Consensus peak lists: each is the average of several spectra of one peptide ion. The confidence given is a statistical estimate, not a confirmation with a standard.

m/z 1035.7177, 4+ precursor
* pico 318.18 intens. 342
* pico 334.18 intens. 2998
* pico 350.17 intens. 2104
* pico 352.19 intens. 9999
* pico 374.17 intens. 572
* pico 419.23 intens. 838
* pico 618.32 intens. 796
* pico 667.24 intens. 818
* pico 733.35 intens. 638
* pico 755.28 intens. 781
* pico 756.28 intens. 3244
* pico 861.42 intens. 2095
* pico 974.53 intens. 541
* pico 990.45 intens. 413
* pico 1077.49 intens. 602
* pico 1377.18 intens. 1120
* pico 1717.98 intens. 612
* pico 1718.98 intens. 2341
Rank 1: LGFKGETQINSDLTGYGQWEYNFQGNN[Deamidated]SEGADAQTGNK - 15%; alternatively LGFKGETQINSDLTGYGQWEYN[Deamidated]FQGNNSEGADAQTGNK - 15%; alternatively LGFKGETQINSDLTGYGQWEYNFQGN[Deamidated]NSEGADAQTGNK - 15%; alternatively LGFKGETQIN[Deamidated]SDLTGYGQWEYNFQGNNSEGADAQTGNK - 10%
Same sequence; the site is what is uncertain.
Fragment matches, assuming the first:
* pico 318.18 intens. 342 "b3"
* pico 334.18 intens. 2998 "unassigned"
* pico 350.17 intens. 2104 "unassigned"
* pico 352.19 intens. 9999 "unassigned"
* pico 374.17 intens. 572 "unassigned"
* pico 419.23 intens. 838 "y4"
* pico 618.32 intens. 796 "y6"
* pico 667.24 intens. 818 "unassigned"
* pico 733.35 intens. 638 "y7"
* pico 755.28 intens. 781 "unassigned"
* pico 756.28 intens. 3244 "unassigned"
* pico 861.42 intens. 2095 "unassigned"
* pico 974.53 intens. 541 "b9"
* pico 990.45 intens. 413 "y10"
* pico 1077.49 intens. 602 "y11"
* pico 1377.18 intens. 1120 "unassigned"
* pico 1717.98 intens. 612 "unassigned"
* pico 1718.98 intens. 2341 "unassigned"

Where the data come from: Material from Escherichia coli was analysed. Fragmentation was carried out by HCD.